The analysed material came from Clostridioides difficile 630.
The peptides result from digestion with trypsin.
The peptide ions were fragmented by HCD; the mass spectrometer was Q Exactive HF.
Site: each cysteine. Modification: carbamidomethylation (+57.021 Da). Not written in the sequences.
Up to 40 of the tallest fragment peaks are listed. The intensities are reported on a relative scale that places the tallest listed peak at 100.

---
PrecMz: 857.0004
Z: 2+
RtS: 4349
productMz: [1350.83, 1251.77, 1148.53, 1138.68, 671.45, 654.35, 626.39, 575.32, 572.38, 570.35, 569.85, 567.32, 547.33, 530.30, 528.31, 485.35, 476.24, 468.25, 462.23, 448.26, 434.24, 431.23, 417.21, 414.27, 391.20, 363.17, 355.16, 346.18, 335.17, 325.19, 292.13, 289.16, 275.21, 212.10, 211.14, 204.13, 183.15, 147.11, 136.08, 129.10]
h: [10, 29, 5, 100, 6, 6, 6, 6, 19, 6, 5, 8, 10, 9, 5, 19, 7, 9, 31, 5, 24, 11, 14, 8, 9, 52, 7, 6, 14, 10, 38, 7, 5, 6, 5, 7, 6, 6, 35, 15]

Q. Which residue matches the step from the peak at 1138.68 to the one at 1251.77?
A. With a residue mass of 113.08, leucine or isoleucine (L/I) matches the gap of 113.09.

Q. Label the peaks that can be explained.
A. 147.11 = y1 +K, 275.21 = y2 +K, 485.35 = y4 +PI, 572.38 = y5 +S, 671.45 = y6 +V, 1138.68 = y10, 569.85 = y10++, 1251.77 = y11 +L, 626.39 = y11++, 1350.83 = y12 +V, 292.13 = b3 +AGY, 363.17 = b4 +A, 462.23 = b5 +V, 575.32 = b6 +L, 129.10 = y1-H2O, 335.17 = a4, 434.24 = a5, 183.15 = internal LP-CO, 211.14 = internal LP, 355.16 = internal PEQ, 391.20 = internal GYAV, 468.25 = internal LPEQ, 567.32 = internal PEQLV, 654.35 = internal PEQLVS, 136.08 = immonium Y, 570.35 = y10++ M+1

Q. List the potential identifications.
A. AGYAVLPEQLVSPIKK
Conf.: confident

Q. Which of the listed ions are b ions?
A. b3, b4, b5 and b6.

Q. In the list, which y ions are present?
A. y1, y2, y4, y5, y6, y10, y11 and y12.

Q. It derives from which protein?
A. Pyridoxal phosphate-dependent transferase (CD630_25020, Q182I8), residues 234 to 249.

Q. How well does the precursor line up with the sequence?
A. The deviation from the calculated m/z of 857.0009 is -0.6 ppm.